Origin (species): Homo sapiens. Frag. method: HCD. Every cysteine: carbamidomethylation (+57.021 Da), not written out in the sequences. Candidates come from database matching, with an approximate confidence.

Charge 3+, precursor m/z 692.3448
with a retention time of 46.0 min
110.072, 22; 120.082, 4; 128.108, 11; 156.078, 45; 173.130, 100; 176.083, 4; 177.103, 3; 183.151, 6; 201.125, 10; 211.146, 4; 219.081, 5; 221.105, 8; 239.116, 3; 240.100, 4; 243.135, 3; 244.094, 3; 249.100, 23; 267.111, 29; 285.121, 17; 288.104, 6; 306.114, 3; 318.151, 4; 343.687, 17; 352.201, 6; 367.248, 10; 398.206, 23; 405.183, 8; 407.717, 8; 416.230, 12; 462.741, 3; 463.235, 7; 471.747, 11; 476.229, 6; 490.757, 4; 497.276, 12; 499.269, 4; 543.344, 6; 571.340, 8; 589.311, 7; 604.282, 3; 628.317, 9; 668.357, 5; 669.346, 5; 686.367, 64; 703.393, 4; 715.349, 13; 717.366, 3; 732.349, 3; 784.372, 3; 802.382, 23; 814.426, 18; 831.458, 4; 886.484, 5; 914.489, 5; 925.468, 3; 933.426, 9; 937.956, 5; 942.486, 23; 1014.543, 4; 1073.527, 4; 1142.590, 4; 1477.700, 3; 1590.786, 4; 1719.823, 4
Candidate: SIPLRGFDQQMSSMVIEH
Certainty: 99%
Modifications: none; Chemical formula: C89H143N25O28S2; Theoretical neutral mass: 2073.9976 Da; Backbone bonds with an ion: 11 of 17; From protein: Thioredoxin reductase 2, mitochondrial (TXNRD2, Q9NNW7); Taxon: Homo sapiens; Order not shown by the fragments: S1-I2, P3-D8
Labelled peaks:
110.072, 22 "immonium H"; 120.082, 4 "immonium F"; 128.108, 11 "unknown"; 156.078, 45 "y1"; 173.130, 100 "a2"; 176.083, 4 "unknown"; 177.103, 3 "unknown"; 183.151, 6 "internal-IP-CO"; 201.125, 10 "b2"; 211.146, 4 "internal-IP"; 219.081, 5 "internal-MS"; 221.105, 8 "unknown"; 239.116, 3 "unknown"; 240.100, 4 "unknown"; 243.135, 3 "internal-IE"; 244.094, 3 "internal-DQ"; 249.100, 23 "unknown"; 267.111, 29 "y2-H2O"; 285.121, 17 "y2"; 288.104, 6 "internal-MSS-H2O"; 306.114, 3 "internal-MSS"; 318.151, 4 "internal-SMV"; 343.687, 17 "unknown"; 352.201, 6 "unknown"; 367.248, 10 "internal-PLR"; 398.206, 23 "y3"; 405.183, 8 "internal-SSMV"; 407.717, 8 "unknown"; 416.230, 12 "unknown"; 462.741, 3 "unknown"; 463.235, 7 "unknown"; 471.747, 11 "unknown"; 476.229, 6 "internal-RGFD"; 490.757, 4 "unknown"; 497.276, 12 "y4"; 499.269, 4 "unknown"; 543.344, 6 "unknown"; 571.340, 8 "internal-PLRGF"; 589.311, 7 "unknown"; 604.282, 3 "unknown"; 628.317, 9 "y5"; 668.357, 5 "unknown"; 669.346, 5 "unknown"; 686.367, 64 "internal-PLRGFD"; 703.393, 4 "unknown"; 715.349, 13 "y6"; 717.366, 3 "unknown"; 732.349, 3 "unknown"; 784.372, 3 "y7-H2O"; 802.382, 23 "y7"; 814.426, 18 "unknown"; 831.458, 4 "unknown"; 886.484, 5 "b8"; 914.489, 5 "unknown"; 925.468, 3 "unknown"; 933.426, 9 "y8"; 937.956, 5 "y16 2+"; 942.486, 23 "unknown"; 1014.543, 4 "b9"; 1073.527, 4 "unknown"; 1142.590, 4 "unknown"; 1477.700, 3 "unknown"; 1590.786, 4 "unknown"; 1719.823, 4 "unknown"